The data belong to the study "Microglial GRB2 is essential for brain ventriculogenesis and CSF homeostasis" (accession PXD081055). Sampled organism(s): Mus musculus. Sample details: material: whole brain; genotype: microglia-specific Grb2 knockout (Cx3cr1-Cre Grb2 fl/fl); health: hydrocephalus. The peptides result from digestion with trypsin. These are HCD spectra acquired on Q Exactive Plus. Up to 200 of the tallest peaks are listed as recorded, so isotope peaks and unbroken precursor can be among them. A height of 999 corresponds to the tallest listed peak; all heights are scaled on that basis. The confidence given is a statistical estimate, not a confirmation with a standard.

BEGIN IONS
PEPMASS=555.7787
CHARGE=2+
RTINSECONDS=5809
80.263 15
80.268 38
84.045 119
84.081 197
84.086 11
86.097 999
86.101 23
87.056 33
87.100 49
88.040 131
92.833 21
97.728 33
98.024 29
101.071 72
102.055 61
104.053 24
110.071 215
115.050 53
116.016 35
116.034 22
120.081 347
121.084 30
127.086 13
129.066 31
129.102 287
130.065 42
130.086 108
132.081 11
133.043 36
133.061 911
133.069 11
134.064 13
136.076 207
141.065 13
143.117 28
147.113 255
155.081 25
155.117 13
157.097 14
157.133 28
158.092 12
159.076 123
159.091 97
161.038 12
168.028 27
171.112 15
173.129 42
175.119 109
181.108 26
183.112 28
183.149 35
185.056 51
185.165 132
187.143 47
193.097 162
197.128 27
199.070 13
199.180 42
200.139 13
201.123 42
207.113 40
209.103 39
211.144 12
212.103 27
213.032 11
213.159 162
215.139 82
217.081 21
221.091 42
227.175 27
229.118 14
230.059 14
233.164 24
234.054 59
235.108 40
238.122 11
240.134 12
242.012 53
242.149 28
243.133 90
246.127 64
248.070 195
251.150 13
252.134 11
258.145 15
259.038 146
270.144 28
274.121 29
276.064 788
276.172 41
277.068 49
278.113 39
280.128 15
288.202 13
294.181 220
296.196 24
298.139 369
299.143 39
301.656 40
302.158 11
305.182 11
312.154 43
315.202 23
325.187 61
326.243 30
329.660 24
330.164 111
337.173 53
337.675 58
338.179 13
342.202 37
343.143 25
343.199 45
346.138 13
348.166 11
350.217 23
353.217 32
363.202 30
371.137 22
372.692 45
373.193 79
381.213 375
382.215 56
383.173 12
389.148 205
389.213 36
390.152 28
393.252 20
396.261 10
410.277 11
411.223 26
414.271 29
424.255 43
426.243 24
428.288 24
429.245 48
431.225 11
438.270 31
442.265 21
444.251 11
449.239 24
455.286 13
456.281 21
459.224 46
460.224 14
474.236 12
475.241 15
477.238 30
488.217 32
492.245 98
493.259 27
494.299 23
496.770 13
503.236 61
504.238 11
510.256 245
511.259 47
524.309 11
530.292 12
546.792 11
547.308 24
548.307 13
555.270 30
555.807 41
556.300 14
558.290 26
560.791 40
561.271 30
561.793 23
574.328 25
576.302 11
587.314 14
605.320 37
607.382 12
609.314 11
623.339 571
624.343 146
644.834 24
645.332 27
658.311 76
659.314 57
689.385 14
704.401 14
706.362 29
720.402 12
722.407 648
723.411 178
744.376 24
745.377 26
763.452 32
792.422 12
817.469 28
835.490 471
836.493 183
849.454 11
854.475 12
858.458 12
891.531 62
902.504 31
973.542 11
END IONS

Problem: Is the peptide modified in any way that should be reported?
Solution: Yes, it carries carbamidomethylation on C2.

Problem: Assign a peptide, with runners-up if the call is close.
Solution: DC(cam)LVLESFK
Conf.: confident

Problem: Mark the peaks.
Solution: 86.097 -> imm L/I | 276.064 -> b2 | 722.407 -> y6 | 623.339 -> y5 | 835.490 -> y7 | 381.213 -> y3 | 120.081 -> imm F | 129.102 -> y1-H2O | 147.113 -> y1 | 510.256 -> y4 | 294.181 -> y2 | 389.148 -> b3 | 84.081 -> imm K-NH3 | 248.070 -> a2 | 836.493 -> y7 isotope | 723.411 -> y6 isotope | 213.159 -> internal-LV | 624.343 -> y5 isotope | 185.165 -> internal-LV-CO | 88.040 -> a1 | 84.045 -> imm E-H2O | 330.164 -> internal-LES | 130.086 -> y1-NH3 | 492.245 -> y4-H2O | 243.133 -> internal-LE | 215.139 -> internal-LE-CO | 246.127 -> internal-C(cam)L-CO | 102.055 -> imm E | 382.215 -> y3 isotope | 87.100 -> imm L/I isotope | 277.068 -> b2 isotope | 511.259 -> y4 isotope | 312.154 -> internal-LES-H2O | 276.172 -> y2-H2O | 235.108 -> internal-SF | 207.113 -> internal-SF-CO | 342.202 -> internal-VLE | 133.043 -> imm C(cam) | 488.217 -> b4 | 363.202 -> y3-H2O | 121.084 -> imm F isotope | 326.243 -> internal-LVL | 274.121 -> internal-C(cam)L | 390.152 -> b3 isotope | 371.137 -> b3-H2O | 217.081 -> internal-ES | 704.401 -> y6-H2O | 460.224 -> a4 | 199.070 -> internal-ES-H2O | 455.286 -> internal-LVLE
Likely interfering peptide: GYGAGVITVFK (2+, m/z 556.31): 221.091 -> b2 | 278.113 -> b3 | 393.252 -> y3 | 494.299 -> y4 | 607.382 -> y5 | 891.531 -> y9